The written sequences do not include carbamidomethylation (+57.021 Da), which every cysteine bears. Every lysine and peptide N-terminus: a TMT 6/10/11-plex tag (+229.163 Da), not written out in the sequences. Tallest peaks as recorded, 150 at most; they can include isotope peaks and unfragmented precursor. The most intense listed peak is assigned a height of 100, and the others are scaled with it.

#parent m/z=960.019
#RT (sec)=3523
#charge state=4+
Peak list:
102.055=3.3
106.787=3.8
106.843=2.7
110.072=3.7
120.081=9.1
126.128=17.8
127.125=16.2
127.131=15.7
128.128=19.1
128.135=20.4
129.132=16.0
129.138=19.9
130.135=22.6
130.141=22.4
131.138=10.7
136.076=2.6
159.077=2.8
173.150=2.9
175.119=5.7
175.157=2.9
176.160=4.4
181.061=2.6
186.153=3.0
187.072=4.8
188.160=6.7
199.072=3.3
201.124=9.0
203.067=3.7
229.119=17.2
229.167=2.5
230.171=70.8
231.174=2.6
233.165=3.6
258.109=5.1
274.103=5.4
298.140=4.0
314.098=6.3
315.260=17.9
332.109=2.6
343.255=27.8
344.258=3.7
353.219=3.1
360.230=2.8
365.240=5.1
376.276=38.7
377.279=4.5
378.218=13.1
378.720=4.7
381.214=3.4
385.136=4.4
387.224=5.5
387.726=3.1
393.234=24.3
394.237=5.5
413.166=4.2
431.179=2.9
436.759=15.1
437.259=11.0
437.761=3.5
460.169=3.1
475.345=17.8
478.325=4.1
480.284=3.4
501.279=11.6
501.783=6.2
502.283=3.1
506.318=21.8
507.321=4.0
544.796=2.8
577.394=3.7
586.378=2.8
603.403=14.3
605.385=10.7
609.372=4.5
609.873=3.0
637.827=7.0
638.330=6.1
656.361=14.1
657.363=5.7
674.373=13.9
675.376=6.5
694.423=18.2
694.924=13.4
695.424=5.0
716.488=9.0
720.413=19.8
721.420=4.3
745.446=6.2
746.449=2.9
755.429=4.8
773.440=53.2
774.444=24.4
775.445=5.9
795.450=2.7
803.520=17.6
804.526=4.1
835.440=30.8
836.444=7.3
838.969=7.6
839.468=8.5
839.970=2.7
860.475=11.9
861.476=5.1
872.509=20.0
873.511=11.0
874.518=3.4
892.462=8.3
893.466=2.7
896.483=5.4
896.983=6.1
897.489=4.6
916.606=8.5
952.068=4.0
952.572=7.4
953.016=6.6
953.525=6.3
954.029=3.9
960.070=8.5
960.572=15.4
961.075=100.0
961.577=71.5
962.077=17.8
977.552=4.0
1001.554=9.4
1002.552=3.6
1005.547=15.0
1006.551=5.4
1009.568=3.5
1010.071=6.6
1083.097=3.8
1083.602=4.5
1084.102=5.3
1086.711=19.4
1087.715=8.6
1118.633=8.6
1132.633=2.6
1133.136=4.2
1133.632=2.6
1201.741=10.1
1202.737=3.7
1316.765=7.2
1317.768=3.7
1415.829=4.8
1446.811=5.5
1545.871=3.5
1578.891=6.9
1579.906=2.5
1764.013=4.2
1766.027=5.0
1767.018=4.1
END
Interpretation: YPPSVVESDAADIVFLIDSSDAVKPD[-18.0106]GIAHIR - medium
Neutral mass: 3836.047 Da
Peak labels: 230.171 = intact tag | 773.440 = b5 | 774.444 = b5 isotope | 393.234 = b1 | 130.135 = reporter | 130.141 = reporter | 128.135 = reporter | 872.509 = b6 | 129.138 = reporter | 128.128 = reporter | 694.423 = y11++ | 126.128 = reporter | 127.125 = reporter | 129.132 = reporter | 127.131 = reporter | 656.361 = b4-H2O | 674.373 = b4 | 694.924 = y11++ isotope | 860.475 = y8 | 873.511 = b6 isotope | 131.138 = reporter | 1001.554 = b7 | 120.081 = immonium F | 839.468 = y14++ isotope | 838.969 = y14++ | 1010.071 = y17++ isotope | 953.016 = y16++ | 675.376 = b4 isotope | 314.098 = int(ESD-H2O) | 953.525 = y16++ isotope | 745.446 = a5 | 896.983 = y15++ isotope | 775.445 = b5 2nd isotope | 175.119 = y1 | 657.363 = b4-H2O isotope | 394.237 = b1 isotope | 274.103 = int(SDA) | 896.483 = y15++ | 1084.102 = y18++ 2nd isotope | 258.109 = int(DAA) | 861.476 = y8 isotope | 365.240 = a1 | 695.424 = y11++ 2nd isotope | 755.429 = y19+++ | 897.489 = y15++ 2nd isotope | 1083.602 = y18++ isotope | 609.372 = y9++ | 1133.136 = y19++ isotope | 954.029 = y16++ 2nd isotope | 1083.097 = y18++ | 110.072 = immonium H | 1002.552 = b7 isotope | 1009.568 = y17++ | 381.214 = int(PPSV) | 874.518 = b6 2nd isotope | 480.284 = int(PPSVV) | 102.055 = immonium E | 609.873 = y9++ isotope | 746.449 = a5 isotope | 431.179 = int(VESD) | 360.230 = int(IVF) | 839.970 = y14++ 2nd isotope | 795.450 = y13++ | 1132.633 = y19++ | 231.174 = intact tag isotope | 136.076 = immonium Y | 332.109 = int(ESD) | 1133.632 = y19++ 2nd isotope

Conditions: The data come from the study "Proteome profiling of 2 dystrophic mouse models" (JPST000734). The sample comes from Mus musculus. Recorded for this sample: strain: C57BL/6 background; material: tibialis anterior muscle; health: mixed: healthy and Duchenne muscular dystrophy models; time: 80 weeks of age; multiplexed genotypes: wild type, mdx, mdx52 (3 mice each); fraction: IEF fraction 28. The peptides come from proteins digested with trypsin. These are HCD spectra acquired on Q Exactive.